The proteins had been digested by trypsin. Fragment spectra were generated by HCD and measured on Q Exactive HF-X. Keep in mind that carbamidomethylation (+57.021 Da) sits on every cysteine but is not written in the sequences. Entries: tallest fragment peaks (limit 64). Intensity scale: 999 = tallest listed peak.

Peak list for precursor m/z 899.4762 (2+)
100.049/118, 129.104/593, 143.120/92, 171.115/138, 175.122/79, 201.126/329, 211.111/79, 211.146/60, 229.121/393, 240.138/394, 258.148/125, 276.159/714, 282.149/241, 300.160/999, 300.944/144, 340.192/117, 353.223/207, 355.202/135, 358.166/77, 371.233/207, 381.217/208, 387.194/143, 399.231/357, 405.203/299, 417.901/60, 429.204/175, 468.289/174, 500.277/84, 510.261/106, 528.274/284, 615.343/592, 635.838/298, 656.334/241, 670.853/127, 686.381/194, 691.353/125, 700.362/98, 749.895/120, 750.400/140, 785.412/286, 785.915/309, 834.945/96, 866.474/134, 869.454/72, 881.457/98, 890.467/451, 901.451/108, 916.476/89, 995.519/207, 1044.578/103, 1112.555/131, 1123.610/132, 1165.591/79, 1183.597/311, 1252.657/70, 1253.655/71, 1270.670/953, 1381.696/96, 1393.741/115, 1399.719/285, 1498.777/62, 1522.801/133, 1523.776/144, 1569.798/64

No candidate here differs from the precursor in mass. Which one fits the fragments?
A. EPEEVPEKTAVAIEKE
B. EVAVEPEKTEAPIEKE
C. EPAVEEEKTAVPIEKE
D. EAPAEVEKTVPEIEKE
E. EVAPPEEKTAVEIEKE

The answer is B.

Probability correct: 99%
Peaks accounted for: int VA-CO (143.120), int VA (171.115), a_2 (201.126), b_2-H2O (211.111), int PI (211.146), b_2 (229.121), y_2-H2O (258.148), y_2 (276.159), b_3-H2O (282.149), b_3 (300.160), int PIE (340.192), int PEK (355.202), a_4 (371.233), b_4-H2O (381.217), y_3-H2O (387.194), b_4 (399.231), y_3 (405.203), int PIEK (468.289), y_4-H2O (500.277), b_5-H2O (510.261), b_5 (528.274), y_5 (615.343), y_11²⁺ (635.838), int PEKTEA (656.334), y_6 (686.381), y_12-H2O²⁺ (691.353), y_12²⁺ (700.362), y_13²⁺ (749.895), y_13²⁺ M+1 (750.400), y_14²⁺ (785.412), y_14²⁺ M+1 (785.915), y_15²⁺ (834.945), prec-H2O²⁺ (890.467), y_8 (916.476), y_9 (1044.578), b_10 (1112.555), b_11-H2O (1165.591), b_11 (1183.597), y_11-H2O (1252.657), y_11-H2O M+1 (1253.655), y_11 (1270.670), y_12-H2O (1381.696), b_13 (1393.741), y_12 (1399.719), y_13 (1498.777)